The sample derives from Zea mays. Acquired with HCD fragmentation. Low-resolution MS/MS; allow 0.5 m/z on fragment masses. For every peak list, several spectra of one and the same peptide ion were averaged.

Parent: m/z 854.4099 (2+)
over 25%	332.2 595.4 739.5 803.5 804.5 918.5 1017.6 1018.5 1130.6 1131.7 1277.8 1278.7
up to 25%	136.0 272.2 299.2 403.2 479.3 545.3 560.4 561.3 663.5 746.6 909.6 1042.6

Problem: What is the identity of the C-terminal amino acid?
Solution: R, that is, arginine.

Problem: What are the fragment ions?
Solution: 332.2 is b3, 403.2 is a4, 560.4 is b5-H2O, 595.4 is y4, 663.5 is a6, 746.6 is y12++, 803.5 is y6, 804.5 is y6 iso1, 918.5 is y7, 1017.6 is y8, 1018.5 is y8 iso1, 1042.6 is b9, 1130.6 is y9, 1131.7 is y9 iso1, 1277.8 is y10, 1278.7 is y10 iso1

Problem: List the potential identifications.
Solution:
1. ESDVFLVDHAWSFR, 0.99

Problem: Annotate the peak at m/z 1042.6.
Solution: m/z 1042.6 corresponds to b9, i.e. the first 9 residues (ESDVFLVDH), charge 1+.

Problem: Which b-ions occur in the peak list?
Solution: b3 and b9.

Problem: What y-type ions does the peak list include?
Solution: y4, y6, y7, y8, y9, y10 and y12.